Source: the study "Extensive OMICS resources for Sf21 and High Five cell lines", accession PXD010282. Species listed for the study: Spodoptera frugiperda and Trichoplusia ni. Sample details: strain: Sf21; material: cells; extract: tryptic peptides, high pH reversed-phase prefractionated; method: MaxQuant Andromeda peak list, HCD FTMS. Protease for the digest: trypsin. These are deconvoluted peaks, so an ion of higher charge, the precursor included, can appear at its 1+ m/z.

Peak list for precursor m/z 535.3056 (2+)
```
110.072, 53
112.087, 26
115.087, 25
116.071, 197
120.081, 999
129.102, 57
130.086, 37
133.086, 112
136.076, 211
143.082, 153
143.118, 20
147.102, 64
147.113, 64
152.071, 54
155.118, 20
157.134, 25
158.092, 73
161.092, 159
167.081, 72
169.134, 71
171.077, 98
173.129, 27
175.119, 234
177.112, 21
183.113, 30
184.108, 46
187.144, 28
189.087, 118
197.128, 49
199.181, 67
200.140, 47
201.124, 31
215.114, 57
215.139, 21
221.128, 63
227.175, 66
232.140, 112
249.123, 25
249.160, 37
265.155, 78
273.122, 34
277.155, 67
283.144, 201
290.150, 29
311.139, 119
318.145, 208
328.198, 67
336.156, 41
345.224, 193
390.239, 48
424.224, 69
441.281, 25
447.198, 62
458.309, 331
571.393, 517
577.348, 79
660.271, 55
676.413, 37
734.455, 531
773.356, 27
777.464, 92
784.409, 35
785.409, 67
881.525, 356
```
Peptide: STFYLLLGR
Confidence: 0.99
Error: -0.1 ppm
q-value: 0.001
Protein: Mitochondrial import receptor subunit TOM70 (SFRICE005413.2, A0A2H1VZ49)
Taxon: Spodoptera frugiperda
Precursor neutral mass: 1068.597 Da
Residues whose order the peaks leave open: S1-T2
Annotation:
```
110.072, 53 "unknown"
112.087, 26 "imm. R-NH3"
115.087, 25 "unknown"
116.071, 197 "unknown"
120.081, 999 "imm. F"
129.102, 57 "unknown"
130.086, 37 "unknown"
133.086, 112 "unknown"
136.076, 211 "imm. Y"
143.082, 153 "unknown"
143.118, 20 "unknown"
147.102, 64 "unknown"
147.113, 64 "unknown"
152.071, 54 "unknown"
155.118, 20 "unknown"
157.134, 25 "unknown"
158.092, 73 "y1-NH3"
161.092, 159 "a2"
167.081, 72 "unknown"
169.134, 71 "unknown"
171.077, 98 "b2-H2O"
173.129, 27 "unknown"
175.119, 234 "y1"
177.112, 21 "unknown"
183.113, 30 "unknown"
184.108, 46 "unknown"
187.144, 28 "unknown"
189.087, 118 "b2"
197.128, 49 "unknown"
199.181, 67 "internal LL-CO"
200.140, 47 "unknown"
201.124, 31 "unknown"
215.114, 57 "y2-NH3"
215.139, 21 "unknown"
221.128, 63 "internal TF-CO"
227.175, 66 "internal LL"
232.140, 112 "y2"
249.123, 25 "internal TF"
249.160, 37 "internal YL-CO"
265.155, 78 "unknown"
273.122, 34 "unknown"
277.155, 67 "internal YL"
283.144, 201 "internal FY-CO"
290.150, 29 "unknown"
311.139, 119 "internal FY"
318.145, 208 "b3-H2O"
328.198, 67 "y3-NH3"
336.156, 41 "b3"
345.224, 193 "y3"
390.239, 48 "internal YLL"
424.224, 69 "internal FYL"
441.281, 25 "y4-NH3"
447.198, 62 "unknown"
458.309, 331 "y4"
571.393, 517 "y5"
577.348, 79 "unknown"
660.271, 55 "unknown"
676.413, 37 "unknown"
734.455, 531 "y6"
773.356, 27 "unknown"
777.464, 92 "unknown"
784.409, 35 "unknown"
785.409, 67 "unknown"
881.525, 356 "y7"
```